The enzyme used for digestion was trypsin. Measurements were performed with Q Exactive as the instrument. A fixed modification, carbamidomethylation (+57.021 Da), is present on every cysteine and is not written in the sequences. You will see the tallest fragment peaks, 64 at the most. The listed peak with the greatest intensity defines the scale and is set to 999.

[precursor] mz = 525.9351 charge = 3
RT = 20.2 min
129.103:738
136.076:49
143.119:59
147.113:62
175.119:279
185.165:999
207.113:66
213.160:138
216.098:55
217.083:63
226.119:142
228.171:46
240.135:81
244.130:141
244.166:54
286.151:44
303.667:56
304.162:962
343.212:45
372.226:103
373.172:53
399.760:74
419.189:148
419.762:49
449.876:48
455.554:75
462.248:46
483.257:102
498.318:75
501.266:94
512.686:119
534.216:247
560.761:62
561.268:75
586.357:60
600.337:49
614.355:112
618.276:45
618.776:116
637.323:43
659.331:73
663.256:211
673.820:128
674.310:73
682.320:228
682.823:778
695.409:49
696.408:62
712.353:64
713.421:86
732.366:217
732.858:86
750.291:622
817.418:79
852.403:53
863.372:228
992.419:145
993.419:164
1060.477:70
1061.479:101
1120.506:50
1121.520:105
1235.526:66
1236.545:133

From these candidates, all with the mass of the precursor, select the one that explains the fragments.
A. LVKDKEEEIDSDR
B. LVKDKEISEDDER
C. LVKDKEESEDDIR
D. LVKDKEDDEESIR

B, i.e. LVKDKEISEDDER.

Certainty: 99%
Ion assignments:
m/z 175.119: y1
m/z 185.165: a2
m/z 213.160: b2
m/z 217.083: int. SE
m/z 228.171: int. VK
m/z 244.130: int. KD
m/z 286.151: y2-H2O
m/z 304.162: y2
m/z 372.226: int. KDK
m/z 373.172: int. DKE
m/z 419.189: y3
m/z 501.266: int. KDKE
m/z 534.216: y4
m/z 560.761: y9(2+)
m/z 561.268: y9(2+) M+1
m/z 618.276: y10(2+)
m/z 663.256: y5
m/z 682.320: y11(2+)
m/z 695.409: b6-H2O
m/z 713.421: b6
m/z 750.291: y6
m/z 863.372: y7
m/z 992.419: y8
m/z 993.419: y8 M+1
m/z 1120.506: y9